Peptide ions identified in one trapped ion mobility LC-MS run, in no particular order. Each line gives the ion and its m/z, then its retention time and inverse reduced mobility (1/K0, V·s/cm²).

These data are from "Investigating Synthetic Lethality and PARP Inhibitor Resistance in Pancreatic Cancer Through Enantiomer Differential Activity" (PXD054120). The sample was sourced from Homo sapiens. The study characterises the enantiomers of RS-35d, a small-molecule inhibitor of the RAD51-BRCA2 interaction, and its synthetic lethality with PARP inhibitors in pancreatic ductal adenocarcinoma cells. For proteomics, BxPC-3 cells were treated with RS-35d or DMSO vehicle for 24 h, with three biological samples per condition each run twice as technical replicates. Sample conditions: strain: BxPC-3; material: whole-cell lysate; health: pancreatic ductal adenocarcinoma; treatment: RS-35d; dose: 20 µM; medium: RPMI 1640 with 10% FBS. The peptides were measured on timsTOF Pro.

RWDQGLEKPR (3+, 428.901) RT 16.7 min; 1/K0 = 0.778
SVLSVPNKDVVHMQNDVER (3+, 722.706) RT 28.9 min; 1/K0 = 0.951
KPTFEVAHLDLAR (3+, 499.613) RT 29.3 min; 1/K0 = 0.842
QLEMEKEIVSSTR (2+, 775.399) RT 26.9 min; 1/K0 = 1.059
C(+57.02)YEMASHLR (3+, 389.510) RT 18.2 min; 1/K0 = 0.742
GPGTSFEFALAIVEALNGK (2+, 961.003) RT 58.9 min; 1/K0 = 1.155
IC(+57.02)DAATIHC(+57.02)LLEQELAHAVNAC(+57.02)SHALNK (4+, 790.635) RT 45.1 min; 1/K0 = 1.008
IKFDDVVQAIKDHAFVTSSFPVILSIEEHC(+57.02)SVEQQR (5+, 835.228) RT 56.6 min; 1/K0 = 1.089
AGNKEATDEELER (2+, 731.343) RT 13.7 min; 1/K0 = 1.012
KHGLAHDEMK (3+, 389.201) RT 7.0 min; 1/K0 = 0.718
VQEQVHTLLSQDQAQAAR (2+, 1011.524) RT 24.8 min; 1/K0 = 1.196
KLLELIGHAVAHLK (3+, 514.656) RT 35.7 min; 1/K0 = 0.830
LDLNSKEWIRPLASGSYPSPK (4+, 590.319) RT 38.6 min; 1/K0 = 0.847
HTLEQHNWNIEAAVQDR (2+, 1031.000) RT 28.3 min; 1/K0 = 1.180
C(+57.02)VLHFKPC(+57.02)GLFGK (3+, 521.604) RT 32.4 min; 1/K0 = 0.805
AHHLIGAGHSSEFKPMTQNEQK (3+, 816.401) RT 16.6 min; 1/K0 = 0.997
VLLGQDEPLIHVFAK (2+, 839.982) RT 43.6 min; 1/K0 = 1.160
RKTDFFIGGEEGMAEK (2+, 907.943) RT 26.5 min; 1/K0 = 1.094
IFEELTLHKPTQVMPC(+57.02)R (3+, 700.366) RT 33.6 min; 1/K0 = 0.908
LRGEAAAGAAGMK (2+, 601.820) RT 14.1 min; 1/K0 = 0.912
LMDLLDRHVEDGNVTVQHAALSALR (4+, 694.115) RT 39.3 min; 1/K0 = 0.984
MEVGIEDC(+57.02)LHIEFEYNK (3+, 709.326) RT 57.9 min; 1/K0 = 0.872
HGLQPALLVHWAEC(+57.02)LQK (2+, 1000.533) RT 42.9 min; 1/K0 = 1.252
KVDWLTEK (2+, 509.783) RT 22.6 min; 1/K0 = 0.838
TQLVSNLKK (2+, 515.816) RT 15.5 min; 1/K0 = 0.860
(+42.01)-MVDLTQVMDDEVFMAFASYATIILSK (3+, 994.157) RT 58.9 min; 1/K0 = 1.228
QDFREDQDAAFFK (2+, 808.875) RT 30.6 min; 1/K0 = 1.066
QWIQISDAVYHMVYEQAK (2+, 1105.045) RT 48.6 min; 1/K0 = 1.298